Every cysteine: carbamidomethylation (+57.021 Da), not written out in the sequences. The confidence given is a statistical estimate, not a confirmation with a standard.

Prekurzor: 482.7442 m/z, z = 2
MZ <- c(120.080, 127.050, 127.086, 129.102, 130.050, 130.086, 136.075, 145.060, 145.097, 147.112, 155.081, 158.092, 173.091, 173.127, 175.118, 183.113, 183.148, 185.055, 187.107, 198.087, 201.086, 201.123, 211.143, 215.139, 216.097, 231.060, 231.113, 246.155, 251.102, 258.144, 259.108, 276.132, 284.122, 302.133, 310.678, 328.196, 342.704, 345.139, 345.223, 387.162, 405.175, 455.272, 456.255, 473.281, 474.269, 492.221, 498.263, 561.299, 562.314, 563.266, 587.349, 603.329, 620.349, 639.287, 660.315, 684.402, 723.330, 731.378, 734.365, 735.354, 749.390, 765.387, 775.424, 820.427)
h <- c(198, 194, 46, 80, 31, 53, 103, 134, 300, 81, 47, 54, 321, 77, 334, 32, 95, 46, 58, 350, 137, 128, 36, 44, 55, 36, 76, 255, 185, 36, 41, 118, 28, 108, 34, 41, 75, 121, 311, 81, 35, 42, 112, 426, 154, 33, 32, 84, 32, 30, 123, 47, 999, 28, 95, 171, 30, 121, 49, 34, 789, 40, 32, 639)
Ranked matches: {"[+43.0058]-TAEFQVAR": 0.99}
PTMs: carbamylation on the N-terminus | Calculated monoisotopic mass: 963.4774 Da | Precursor mass error: -3.7 ppm | Matched intensity: 65% | Backbone bonds with an ion: 7 of 7 | Taxon: Homo sapiens | Stretches of unproven order: none
Annotated peaks: 620.35 y5; 749.39 y6; 820.43 y7; 473.28 y4; 198.09 b2-18; 175.12 y1; 173.09 internal AE-28; 345.22 y3; 246.16 y2; 120.08 immonium F; 201.09 internal AE; 145.06 b1; 345.14 b3; 731.38 y6-18; 276.13 internal FQ; 456.26 y4-17; 387.16 internal EFQ-18; 216.10 b2; 158.09 y1-17; 455.27 y4-18; 328.20 y3-17; 405.18 internal EFQ; 310.68 y5(2+)

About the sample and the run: Sample origin: Homo sapiens. Sample details: run type: fraction series; strain: HEK293; material: cells; dose: 1 mg peptide; fraction: 01. Digestion was done with trypsin. The fragmentation method was HCD.